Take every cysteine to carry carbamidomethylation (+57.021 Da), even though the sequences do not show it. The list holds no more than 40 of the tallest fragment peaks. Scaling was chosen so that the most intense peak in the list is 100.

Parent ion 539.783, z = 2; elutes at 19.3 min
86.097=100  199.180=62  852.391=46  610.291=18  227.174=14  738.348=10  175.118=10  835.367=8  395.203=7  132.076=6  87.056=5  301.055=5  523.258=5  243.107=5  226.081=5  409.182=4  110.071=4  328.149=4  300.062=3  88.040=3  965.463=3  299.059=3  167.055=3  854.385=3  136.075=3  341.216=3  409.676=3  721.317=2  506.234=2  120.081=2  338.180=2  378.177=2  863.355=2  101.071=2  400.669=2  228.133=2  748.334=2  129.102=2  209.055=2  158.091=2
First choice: LINQSQGYR, near certain
Modifications: none; Intensity explained: 84%; Cleavages seen: 7 of 8; Protein: Protein HflK (hflK, A0A0K2GI56); Protein positions: 234-242; Protein's organism: Nitrospira moscoviensis; Measured neutral mass: 1077.551 Da; Order taken from the database: none
Peaks accounted for:
| m/z | ion |
|---|---|
| 175.118 | y1 |
| 338.180 | y2 |
| 395.203 | y3 |
| 523.258 | y4 |
| 610.291 | y5 |
| 738.348 | y6 |
| 852.391 | y7 |
| 227.174 | b2 |
| 341.216 | b3 |
| 158.091 | y1-NH3 |
| 378.177 | y3-NH3 |
| 506.234 | y4-NH3 |
| 721.317 | y6-NH3 |
| 835.367 | y7-NH3 |
| 199.180 | a2 |
| 228.133 | internal-IN |
| 243.107 | internal-NQ |
| 86.097 | imm. L/I |
| 87.056 | imm. N |
| 101.071 | imm. Q |
| 136.075 | imm. Y |

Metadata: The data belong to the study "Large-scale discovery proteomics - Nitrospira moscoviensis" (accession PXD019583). The sample was prepared from Nitrospira moscoviensis. Sample details: run type: fraction series; strain: M-1; genome: NZ_CP011801.1; material: cells; medium: NOB mineral salts medium with nitrite; setting: membrane bioreactor, steady state; extract: soluble protein fraction, high pH reversed-phase fractionated; fraction: high pH fraction 3. Proteins were proteolysed with trypsin. The measurements were made on Q Exactive.